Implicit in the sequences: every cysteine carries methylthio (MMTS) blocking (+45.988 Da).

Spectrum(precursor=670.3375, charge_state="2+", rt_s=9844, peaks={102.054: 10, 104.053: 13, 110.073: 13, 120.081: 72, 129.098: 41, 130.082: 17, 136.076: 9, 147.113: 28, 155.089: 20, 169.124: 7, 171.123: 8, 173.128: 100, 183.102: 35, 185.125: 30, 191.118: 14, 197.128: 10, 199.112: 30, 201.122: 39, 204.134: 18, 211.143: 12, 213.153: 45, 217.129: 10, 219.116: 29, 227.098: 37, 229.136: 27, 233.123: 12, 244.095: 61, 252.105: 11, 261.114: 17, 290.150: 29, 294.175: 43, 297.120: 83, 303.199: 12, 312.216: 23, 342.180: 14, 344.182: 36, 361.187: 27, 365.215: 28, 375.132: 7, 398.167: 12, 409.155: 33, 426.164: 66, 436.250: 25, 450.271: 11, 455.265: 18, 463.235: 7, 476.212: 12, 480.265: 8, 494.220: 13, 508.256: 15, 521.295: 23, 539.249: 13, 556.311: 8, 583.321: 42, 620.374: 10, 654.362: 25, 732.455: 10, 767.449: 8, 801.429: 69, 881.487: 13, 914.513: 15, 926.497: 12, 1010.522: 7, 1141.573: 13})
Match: (-17.03)-QANEIFAFAAFK
P(correct): 0.99
Lower-ranked matches: none
Mods: cyclisation to pyroglutamate on the N-terminus | Formula: C65H90N14O17 | Theoretical neutral mass: 1338.6608 Da | Backbone bonds with an ion: 8 of 11 | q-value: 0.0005 | Observed mass: 1338.660 Da
Annotation: 102.05: Imm-E; 120.08: Imm-F; 147.11: y1; 290.15: int(AFA); 297.12: b3; 361.19: int(AFAA); 365.22: y3; 398.17: a4; 426.16: b4; 436.25: y4; 539.25: b5; 583.32: y5; 654.36: y6; 801.43: y7; 914.51: y8

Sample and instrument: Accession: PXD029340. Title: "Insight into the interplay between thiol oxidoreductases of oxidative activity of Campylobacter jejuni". The sample derives from Campylobacter jejuni subsp. jejuni 81116. Sample conditions: strain: 81116; genome: CP000814; material: cells; extract: periplasmic proteins (osmotic shock, TCA precipitation); medium: BHI with 5% fetal bovine serum; time: 16-18 h; setting: microaerobic, 37 °C. The proteins underwent trypsin digestion. The mass spectrometer was Q Exactive.